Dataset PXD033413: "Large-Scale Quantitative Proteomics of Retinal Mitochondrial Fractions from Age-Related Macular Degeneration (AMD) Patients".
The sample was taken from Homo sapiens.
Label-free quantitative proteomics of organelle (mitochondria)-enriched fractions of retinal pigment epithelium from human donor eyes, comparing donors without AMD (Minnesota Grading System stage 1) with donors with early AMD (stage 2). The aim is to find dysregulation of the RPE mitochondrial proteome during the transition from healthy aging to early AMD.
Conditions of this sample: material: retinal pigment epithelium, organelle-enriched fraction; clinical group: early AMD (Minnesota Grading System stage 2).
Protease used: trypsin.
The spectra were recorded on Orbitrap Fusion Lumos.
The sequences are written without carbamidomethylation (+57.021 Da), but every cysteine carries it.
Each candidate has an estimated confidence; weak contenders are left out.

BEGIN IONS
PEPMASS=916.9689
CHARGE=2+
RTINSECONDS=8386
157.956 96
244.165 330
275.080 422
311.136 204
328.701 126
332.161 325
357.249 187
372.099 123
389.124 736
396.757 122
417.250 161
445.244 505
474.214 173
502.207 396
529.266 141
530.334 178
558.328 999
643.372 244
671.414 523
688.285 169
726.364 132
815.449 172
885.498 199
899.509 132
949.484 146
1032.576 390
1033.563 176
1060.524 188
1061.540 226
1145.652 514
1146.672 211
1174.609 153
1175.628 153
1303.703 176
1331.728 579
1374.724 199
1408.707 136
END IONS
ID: CNNLWLFLETGQLPK
Estimated confidence: almost certain
Modifications: only the fixed ones
Calculated monoisotopic mass: 1831.9291 Da
Share of listed intensity explained: 44%
Cleavages seen: 9 of 14
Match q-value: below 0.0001
Protein: Transmembrane protein 141 (TMEM141, Q96I45)
Location: 86-100
Taxon: Homo sapiens
Labelled peaks: 244.165 (y2) | 275.080 (b2) | 357.249 (y3) | 372.099 (b3-NH3) | 389.124 (b3) | 474.214 (a4) | 502.207 (b4) | 643.372 (y6) | 688.285 (b5) | 885.498 (y8) | 1032.576 (y9) | 1145.652 (y10) | 1331.728 (y11)